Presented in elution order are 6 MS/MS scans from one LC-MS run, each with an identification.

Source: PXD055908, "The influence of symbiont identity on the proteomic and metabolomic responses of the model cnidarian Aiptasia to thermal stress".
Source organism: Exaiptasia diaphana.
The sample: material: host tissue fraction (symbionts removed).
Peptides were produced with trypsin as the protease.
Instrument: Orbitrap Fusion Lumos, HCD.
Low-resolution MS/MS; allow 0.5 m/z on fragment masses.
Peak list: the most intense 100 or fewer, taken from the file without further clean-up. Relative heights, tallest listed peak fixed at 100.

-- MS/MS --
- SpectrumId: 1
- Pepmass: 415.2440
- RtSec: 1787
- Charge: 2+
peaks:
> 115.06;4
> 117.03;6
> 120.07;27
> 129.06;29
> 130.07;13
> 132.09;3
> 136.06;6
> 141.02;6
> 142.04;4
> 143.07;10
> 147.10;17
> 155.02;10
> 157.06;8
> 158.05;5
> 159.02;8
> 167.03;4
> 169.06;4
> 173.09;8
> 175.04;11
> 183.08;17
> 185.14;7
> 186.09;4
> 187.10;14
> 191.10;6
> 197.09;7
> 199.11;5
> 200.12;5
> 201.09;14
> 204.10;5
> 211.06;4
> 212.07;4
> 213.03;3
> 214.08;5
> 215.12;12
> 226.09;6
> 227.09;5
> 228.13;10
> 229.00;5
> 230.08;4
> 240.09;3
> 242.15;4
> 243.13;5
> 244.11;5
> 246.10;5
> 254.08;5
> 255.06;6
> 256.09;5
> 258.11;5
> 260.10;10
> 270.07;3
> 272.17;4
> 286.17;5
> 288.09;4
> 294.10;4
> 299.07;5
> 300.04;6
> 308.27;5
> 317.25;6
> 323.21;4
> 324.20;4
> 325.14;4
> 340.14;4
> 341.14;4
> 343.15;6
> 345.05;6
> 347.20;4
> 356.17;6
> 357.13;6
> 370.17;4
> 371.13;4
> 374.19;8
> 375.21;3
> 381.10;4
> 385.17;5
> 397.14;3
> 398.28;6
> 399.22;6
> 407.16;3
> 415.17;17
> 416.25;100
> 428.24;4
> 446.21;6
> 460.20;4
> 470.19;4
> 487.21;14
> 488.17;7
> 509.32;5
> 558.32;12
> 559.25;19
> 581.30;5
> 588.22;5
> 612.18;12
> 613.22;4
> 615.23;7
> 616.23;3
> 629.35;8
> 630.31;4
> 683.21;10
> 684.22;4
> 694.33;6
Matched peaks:
y1 +K: 147.10
y2 +L: 260.10
y3 +N: 374.19
y4 +L: 487.21
y5 +A: 558.32
y6 +A: 629.35
b2 +EA: 201.09
b3 +A: 272.17
b4 +A: 343.15
b7 +LNL: 683.21
y1-H2O: 129.06
y2-H2O: 242.15
y2-NH3: 243.13
y3-H2O: 356.17
y3-NH3: 357.13
b2-H2O: 183.08
b3-H2O: 254.08
b4-H2O: 325.14
a2: 173.09
a3: 244.11
y6 iso1: 630.31
b7 iso1: 684.22
Proposed peptides:
1. EAAALNLK (prob. 99%)

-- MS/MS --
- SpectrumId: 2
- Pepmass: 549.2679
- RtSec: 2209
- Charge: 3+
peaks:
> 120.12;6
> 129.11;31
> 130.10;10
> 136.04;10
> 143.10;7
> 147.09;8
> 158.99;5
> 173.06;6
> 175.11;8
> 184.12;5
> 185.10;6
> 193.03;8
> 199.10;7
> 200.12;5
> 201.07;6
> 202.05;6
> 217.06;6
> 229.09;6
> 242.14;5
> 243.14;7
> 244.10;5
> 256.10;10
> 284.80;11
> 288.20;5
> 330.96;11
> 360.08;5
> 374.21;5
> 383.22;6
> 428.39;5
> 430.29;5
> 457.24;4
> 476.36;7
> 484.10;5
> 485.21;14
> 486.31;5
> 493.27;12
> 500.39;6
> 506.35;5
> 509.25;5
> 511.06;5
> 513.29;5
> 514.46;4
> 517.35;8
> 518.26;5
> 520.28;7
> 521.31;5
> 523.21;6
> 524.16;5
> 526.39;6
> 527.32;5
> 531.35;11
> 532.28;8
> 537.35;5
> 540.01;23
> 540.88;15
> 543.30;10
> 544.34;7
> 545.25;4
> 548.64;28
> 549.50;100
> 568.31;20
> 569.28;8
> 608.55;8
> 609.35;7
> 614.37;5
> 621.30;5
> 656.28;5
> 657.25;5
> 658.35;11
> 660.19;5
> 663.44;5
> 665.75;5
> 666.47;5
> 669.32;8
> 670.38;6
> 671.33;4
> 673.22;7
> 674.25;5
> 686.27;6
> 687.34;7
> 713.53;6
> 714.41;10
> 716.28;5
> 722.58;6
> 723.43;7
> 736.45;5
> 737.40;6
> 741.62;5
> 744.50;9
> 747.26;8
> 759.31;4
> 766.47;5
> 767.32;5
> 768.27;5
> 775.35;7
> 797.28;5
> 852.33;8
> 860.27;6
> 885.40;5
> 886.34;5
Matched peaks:
y1 +K: 147.09
y4 +ESC(cam): 523.21
y5 +H: 660.19
y6 +S: 747.26
y7 +L: 860.27
y11++: 658.35
b3 +SNE: 330.96
b4 +V: 430.29
b6 +KD: 673.22
y1-H2O: 129.11
b9-NH3++ or b9-H2O++: 485.21
precursor-H2O+++: 543.30
Proposed peptides:
1. SNEVKDILSHESC(cam)K (prob. 99%)

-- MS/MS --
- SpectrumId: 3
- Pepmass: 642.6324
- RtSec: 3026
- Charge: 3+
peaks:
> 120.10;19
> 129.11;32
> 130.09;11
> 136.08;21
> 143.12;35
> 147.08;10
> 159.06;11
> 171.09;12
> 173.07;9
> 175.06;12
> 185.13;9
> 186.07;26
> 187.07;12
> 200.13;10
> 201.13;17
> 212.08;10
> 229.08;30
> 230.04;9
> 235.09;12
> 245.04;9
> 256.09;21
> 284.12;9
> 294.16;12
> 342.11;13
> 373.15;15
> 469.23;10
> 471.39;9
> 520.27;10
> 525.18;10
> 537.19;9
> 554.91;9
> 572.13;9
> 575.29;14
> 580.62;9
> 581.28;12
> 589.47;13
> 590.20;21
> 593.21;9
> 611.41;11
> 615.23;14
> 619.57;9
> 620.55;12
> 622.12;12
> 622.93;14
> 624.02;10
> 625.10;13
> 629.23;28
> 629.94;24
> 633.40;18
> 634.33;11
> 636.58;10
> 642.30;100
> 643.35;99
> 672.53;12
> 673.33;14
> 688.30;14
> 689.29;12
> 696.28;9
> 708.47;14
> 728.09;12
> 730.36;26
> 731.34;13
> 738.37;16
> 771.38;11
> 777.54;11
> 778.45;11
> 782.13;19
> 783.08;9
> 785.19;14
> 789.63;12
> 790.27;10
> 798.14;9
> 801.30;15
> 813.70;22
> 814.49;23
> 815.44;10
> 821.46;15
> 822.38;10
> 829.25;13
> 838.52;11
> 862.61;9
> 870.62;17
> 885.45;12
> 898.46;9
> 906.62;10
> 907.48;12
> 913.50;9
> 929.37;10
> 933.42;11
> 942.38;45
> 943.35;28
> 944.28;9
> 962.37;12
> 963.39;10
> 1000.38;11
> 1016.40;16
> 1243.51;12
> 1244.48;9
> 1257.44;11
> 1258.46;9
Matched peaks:
y1 +K: 147.08
y5: 575.29
y6 +Y: 738.37
y7 +F: 885.45
y8 +D: 1000.38
y9++ +C(cam): 580.62
y10 +P: 1257.44
y10++: 629.23
y12++ +AS: 708.47
b2 +IS: 201.13
y1-H2O: 129.11
a2: 173.07
immonium F: 120.10
immonium Y: 136.08
y10 iso1: 1258.46
Proposed peptides:
1. ISM(ox)YASPC(cam)DFYSVNKK (prob. 99%)

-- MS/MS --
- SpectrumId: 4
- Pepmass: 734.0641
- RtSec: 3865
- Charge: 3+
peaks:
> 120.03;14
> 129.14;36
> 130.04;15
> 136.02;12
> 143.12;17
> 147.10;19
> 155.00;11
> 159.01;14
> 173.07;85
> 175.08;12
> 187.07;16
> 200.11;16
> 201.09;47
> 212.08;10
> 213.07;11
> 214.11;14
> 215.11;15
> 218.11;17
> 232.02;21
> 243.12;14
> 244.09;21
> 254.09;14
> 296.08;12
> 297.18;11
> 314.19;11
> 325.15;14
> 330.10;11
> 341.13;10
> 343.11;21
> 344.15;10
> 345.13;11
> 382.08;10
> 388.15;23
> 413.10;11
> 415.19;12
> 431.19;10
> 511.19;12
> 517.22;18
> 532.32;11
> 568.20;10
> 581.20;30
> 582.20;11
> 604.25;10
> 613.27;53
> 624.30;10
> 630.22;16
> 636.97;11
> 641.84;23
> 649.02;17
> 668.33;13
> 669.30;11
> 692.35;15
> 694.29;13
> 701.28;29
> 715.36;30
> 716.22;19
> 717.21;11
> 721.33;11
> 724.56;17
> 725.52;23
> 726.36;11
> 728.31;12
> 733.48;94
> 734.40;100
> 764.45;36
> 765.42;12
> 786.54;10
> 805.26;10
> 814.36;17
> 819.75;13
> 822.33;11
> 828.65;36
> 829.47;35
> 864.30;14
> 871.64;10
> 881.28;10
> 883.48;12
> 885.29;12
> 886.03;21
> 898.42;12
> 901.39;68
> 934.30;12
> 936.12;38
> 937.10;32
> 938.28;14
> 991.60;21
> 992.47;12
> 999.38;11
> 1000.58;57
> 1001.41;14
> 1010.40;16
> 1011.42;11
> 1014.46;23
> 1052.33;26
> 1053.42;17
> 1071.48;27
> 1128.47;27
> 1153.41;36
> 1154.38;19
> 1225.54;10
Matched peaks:
y1 +K: 147.10
y2 +A: 218.11
y7: 715.36
y8 +I: 828.65
y12++: 649.02
y13++ +S: 692.35
y15++ +GS: 764.45
y18++ +TLE: 936.12
y19++ +E: 1000.58
b2 +SL: 201.09
b3 +E: 330.10
b4 +T: 431.19
y1-H2O: 129.14
y2-H2O: 200.11
a2: 173.07
precursor-H2O+++: 728.31
Proposed peptides:
1. SLETLEGSSPDKQIGVELVAK (prob. 99%)

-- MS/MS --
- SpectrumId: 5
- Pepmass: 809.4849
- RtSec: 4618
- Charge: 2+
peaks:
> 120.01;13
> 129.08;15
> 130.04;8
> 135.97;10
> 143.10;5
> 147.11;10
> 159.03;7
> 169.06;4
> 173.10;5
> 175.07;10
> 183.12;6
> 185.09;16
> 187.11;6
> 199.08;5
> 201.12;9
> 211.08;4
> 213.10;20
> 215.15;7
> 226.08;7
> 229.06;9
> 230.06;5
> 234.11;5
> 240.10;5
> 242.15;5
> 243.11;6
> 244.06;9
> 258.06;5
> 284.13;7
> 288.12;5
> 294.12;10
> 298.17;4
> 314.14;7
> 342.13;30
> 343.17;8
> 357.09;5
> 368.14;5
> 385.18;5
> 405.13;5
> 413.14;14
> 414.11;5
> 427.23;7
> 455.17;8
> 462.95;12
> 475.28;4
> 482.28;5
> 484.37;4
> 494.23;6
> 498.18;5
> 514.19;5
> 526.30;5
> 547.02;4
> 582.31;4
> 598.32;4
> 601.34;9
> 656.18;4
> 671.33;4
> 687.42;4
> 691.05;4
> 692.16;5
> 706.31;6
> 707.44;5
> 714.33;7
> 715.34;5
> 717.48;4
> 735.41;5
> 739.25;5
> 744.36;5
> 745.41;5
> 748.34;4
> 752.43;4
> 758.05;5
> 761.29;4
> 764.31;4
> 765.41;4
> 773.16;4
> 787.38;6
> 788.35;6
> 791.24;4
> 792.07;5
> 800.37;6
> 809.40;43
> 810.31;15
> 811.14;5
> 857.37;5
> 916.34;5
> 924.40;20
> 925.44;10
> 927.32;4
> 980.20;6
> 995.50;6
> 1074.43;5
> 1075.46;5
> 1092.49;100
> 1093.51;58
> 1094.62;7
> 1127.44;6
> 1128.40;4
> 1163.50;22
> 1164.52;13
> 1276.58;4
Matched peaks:
y1 +R: 175.07
y2 +L: 288.12
y4 +PE: 514.19
y5 +S: 601.34
y6 +I: 714.33
y8 +PL: 924.40
y8++: 462.95
y9 +A: 995.50
y10 +P: 1092.49
y11 +A: 1163.50
b2 +IV: 213.10
b3 +E: 342.13
b4 +I: 455.17
b5 +A: 526.30
a2: 185.09
a3: 314.14
a4: 427.23
y8 iso1: 925.44
y10 iso1: 1093.51
y11 iso1: 1164.52
Proposed peptides:
1. IVEIAPAPLISPELR (prob. 99%)

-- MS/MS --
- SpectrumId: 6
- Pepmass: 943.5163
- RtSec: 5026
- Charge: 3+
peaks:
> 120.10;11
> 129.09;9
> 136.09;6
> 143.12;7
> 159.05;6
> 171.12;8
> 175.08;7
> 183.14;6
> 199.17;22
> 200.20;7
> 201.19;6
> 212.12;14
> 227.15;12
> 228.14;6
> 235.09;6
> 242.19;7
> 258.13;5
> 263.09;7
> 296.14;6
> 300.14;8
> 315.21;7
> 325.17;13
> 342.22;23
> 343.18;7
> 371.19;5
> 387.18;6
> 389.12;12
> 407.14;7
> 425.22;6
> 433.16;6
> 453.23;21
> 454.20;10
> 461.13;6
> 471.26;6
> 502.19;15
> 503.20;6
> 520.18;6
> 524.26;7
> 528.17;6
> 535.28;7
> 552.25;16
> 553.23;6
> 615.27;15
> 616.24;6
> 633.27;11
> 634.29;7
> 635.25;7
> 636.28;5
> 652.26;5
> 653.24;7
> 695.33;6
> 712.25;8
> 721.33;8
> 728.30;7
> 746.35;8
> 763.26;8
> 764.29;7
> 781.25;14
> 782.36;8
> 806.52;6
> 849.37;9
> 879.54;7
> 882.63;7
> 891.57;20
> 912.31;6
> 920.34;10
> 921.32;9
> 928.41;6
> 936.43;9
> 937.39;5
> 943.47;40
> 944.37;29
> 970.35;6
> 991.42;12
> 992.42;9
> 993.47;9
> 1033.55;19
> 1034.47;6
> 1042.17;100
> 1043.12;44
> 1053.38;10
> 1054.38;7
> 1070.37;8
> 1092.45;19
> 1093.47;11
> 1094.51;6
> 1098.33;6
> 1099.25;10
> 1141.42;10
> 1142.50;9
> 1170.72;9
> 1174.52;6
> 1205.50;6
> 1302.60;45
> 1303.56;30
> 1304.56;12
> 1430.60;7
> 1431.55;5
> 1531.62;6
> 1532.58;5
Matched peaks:
y3 +PAK: 315.21
y4 +R: 471.26
y6 +SY: 721.33
y7 +Q: 849.37
y7++: 425.22
y8 +A: 920.34
y9 +A: 991.42
y10 +T: 1092.45
y11 +I: 1205.50
y12 +P: 1302.60
y17++: 936.43
y18++ +N: 993.47
y19++ +P: 1042.17
b2 +IL: 227.15
b3 +D: 342.22
b6 +FGS: 633.27
b7 +I: 746.35
y1-H2O: 129.09
y4-H2O: 453.23
b5-H2O: 528.17
b6-H2O: 615.27
b7-H2O: 728.30
a2: 199.17
y19-NH3++ or y19-H2O++: 1033.55
y22++ or b22-H2O++: 1170.72
immonium F: 120.10
immonium Y: 136.09
y9 iso1: 992.42
y10 iso1: 1093.47
y12 iso1: 1303.56
Proposed peptides:
1. ILDFGSIPNLQVTQPITAAQSYRPAK (prob. 99%)